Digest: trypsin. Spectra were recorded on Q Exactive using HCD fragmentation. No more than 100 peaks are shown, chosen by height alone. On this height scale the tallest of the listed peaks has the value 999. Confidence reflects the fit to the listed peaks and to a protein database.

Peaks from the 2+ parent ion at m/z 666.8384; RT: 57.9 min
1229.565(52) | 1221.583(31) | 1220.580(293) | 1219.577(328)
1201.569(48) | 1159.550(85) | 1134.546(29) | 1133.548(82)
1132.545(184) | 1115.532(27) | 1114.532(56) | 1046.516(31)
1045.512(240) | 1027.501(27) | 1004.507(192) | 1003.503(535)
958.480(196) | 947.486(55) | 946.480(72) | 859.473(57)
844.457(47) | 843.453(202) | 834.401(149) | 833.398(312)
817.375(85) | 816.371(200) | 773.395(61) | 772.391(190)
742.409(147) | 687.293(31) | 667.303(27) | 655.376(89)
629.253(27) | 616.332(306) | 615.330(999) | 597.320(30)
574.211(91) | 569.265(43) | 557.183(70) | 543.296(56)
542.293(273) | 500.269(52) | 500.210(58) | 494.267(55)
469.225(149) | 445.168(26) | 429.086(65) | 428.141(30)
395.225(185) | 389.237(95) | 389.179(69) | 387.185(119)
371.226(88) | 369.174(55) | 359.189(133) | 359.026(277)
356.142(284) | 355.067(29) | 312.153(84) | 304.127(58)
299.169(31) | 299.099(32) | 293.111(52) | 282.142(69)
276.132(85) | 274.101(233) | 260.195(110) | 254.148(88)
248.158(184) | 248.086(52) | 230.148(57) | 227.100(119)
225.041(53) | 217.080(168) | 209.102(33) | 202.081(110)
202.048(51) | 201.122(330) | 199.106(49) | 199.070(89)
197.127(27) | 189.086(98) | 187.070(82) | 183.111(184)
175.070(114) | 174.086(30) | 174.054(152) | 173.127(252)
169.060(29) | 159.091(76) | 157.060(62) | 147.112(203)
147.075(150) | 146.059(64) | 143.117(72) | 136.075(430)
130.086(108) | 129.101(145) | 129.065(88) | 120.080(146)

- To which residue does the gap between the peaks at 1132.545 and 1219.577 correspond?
  Peak-to-peak difference 87.032; matches serine (S), residue mass 87.032.

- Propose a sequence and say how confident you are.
  LSEGLNHLM(ox)FR [confident]

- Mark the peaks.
  120.080	imm F
173.127	a2
183.111	b2-18
201.122	b2
274.101	int(SEG)
312.153	b3-18
359.189	a4
369.174	b4-18
387.185	b4
469.225	y3
500.269	b5
816.371	y6-17
817.375	y6-17 M+1
833.398	y6
834.401	y6 M+1
946.480	y7
947.486	b9-64
1003.503	y8
1004.507	y8 M+1
1114.532	y9-18
1115.532	y9-18 M+1
1132.545	y9
1133.548	y9 M+1
1134.546	y9 M+2
1201.569	y10-18
1219.577	y10
1220.580	y10 M+1
1221.583	y10 M+2
Likely interfering peptide: SSNSDTSIFFTK, charge 2, m/z 667.32; its peaks: y1 147.112, b2 175.070, y2 248.158, y3 395.225, y4 542.293, y5 655.376, y6 742.409, y7 843.453, y8 958.480, y9 1045.512, y10 1159.550